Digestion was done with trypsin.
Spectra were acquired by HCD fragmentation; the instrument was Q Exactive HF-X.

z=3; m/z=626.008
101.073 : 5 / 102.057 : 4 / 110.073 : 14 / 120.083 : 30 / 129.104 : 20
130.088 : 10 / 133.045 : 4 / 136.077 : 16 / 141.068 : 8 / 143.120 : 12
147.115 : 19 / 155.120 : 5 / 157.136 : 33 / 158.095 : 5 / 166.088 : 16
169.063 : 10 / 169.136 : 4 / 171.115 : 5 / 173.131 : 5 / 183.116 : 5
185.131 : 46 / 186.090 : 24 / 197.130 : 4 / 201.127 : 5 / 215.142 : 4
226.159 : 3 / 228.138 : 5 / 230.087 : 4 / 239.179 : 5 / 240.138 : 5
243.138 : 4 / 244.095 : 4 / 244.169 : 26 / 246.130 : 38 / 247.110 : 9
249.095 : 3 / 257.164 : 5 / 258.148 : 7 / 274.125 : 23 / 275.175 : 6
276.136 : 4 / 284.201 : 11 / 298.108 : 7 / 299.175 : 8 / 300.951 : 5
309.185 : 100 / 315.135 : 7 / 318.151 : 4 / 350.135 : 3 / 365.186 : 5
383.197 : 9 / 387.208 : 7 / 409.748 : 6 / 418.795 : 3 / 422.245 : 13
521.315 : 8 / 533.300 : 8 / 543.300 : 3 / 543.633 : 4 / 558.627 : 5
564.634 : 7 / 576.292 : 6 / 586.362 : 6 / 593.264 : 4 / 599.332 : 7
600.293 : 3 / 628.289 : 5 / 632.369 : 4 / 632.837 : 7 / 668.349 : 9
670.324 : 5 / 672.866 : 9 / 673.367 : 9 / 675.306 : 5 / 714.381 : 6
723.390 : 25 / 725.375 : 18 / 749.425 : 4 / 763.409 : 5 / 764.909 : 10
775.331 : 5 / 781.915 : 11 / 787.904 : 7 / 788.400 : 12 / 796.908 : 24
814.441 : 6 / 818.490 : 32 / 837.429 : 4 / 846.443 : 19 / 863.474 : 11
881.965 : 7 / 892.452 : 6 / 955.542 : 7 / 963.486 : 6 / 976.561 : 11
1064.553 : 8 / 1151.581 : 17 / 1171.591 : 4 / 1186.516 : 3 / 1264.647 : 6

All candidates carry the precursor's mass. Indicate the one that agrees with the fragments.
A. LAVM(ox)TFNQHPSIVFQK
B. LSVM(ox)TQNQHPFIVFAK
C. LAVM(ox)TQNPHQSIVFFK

A
Matched fragment ions of the b and y series: 15 for A, 4 for B and 8 for C.

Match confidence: secure
Fragment annotation: 101.073: imm. Q | 110.073: imm. H | 120.083: imm. F | 129.104: y1-H2O | 130.088: y1-NH3 | 143.120: AV-CO internal | 147.115: y1 | 157.136: a2 | 171.115: AV internal | 173.131: SI-CO internal | 183.116: SI-H2O internal | 185.131: b2 | 201.127: SI internal | 249.095: M(ox)T internal | 257.164: y2-H2O | 258.148: y2-NH3 | 275.175: y2 | 276.136: FQ internal | 284.201: b3 | 318.151: AVM(ox) internal | 409.748: y7²⁺ | 422.245: y3 | 521.315: y4 | 533.300: y9-H2O²⁺ | 564.634: y14³⁺ | 599.332: y10²⁺ | 672.866: y11²⁺ | 673.367: y11²⁺ isotope | 714.381: y12-H2O²⁺ | 723.390: y12²⁺ | 764.909: y13-CH4SO²⁺ | 787.904: y13-H2O²⁺ | 788.400: y13-NH3²⁺ | 796.908: y13²⁺ | 814.441: y14-CH4SO²⁺ | 818.490: y7 | 846.443: y14²⁺ | 881.965: y15²⁺ | 955.542: y8